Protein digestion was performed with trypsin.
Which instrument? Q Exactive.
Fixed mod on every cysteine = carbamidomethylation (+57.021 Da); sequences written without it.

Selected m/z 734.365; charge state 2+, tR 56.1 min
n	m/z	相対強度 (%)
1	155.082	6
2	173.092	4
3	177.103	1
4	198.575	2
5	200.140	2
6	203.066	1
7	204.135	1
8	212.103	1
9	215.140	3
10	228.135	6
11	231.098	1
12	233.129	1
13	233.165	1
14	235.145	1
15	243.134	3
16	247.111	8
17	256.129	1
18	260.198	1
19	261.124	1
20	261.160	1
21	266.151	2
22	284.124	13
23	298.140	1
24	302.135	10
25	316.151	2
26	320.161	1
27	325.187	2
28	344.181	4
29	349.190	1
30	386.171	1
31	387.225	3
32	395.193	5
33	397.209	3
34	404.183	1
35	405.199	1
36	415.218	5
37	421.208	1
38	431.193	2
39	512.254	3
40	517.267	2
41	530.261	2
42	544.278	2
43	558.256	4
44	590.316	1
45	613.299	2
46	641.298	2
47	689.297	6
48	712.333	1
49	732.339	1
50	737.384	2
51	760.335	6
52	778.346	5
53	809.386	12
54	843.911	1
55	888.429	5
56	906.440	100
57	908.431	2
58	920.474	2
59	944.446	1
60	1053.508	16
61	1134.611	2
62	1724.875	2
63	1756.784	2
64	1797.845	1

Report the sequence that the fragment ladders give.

For precursor m/z 734.365 and charge 2+: neutral mass 1466.715 Da.

Take water plus a proton (19.018) as the start and read the y series from the C-terminus:
y(n) 349.190: +330.172 = a gap of unknown composition
y(n) 512.254: +163.064 = Y
y(n) 641.298: +129.044 = E
y(n) 712.333: +71.035 = A
y(n) 809.386: +97.053 = P
y(n) 906.440: +97.054 = P
y(n) 1053.508: +147.068 = F
The last y ion falls 414.21 short of MH+, which corresponds to a gap of unknown composition

b series from the N-terminal end, starting value H+ (1.007):
b2 173.092: +172.085 = maybe A + T; order not shown
b3 302.135: +129.043 = E
b4 415.218: +113.083 = L/I

So far the sequence reads <172.085>ELFPPAEY<330.172>, with masses in place of the unread parts. Read L as L or I.

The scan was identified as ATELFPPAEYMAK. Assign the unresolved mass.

172.085 Da is AT, whose residues add up to 172.085.
330.172 Da is MAK, whose residues add up to 330.173.
Peptide mass: 1466.712 Da (calculated).

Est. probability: 0.99
Assigned peaks: 155.082 b2-H2O; 173.092 b2; 200.140 y2-H2O; 215.140 int(EL-CO); 231.098 int(TE); 233.165 int(LF-CO); 243.134 int(EL); 261.160 int(LF); 266.151 int(PPA); 284.124 b3-H2O; 298.140 int(PAE); 302.135 b3; 344.181 int(TEL); 349.190 y3; 387.225 a4; 395.193 int(PPAE); 397.209 b4-H2O; 405.199 y7^2; 415.218 b4; 512.254 y4; 544.278 b5-H2O; 558.256 int(PPAEY); 641.298 y5; 689.297 int(PPAEYM); 712.333 y6; 809.386 y7; 888.429 y8-H2O; 906.440 y8; 1053.508 y9
Looks chimeric with: SDLAENADDHGINIFSENLK [z=3] - 203.066 b2; 260.198 y2; 316.151 b3; 590.316 y5; 737.384 y6; 1134.611 y10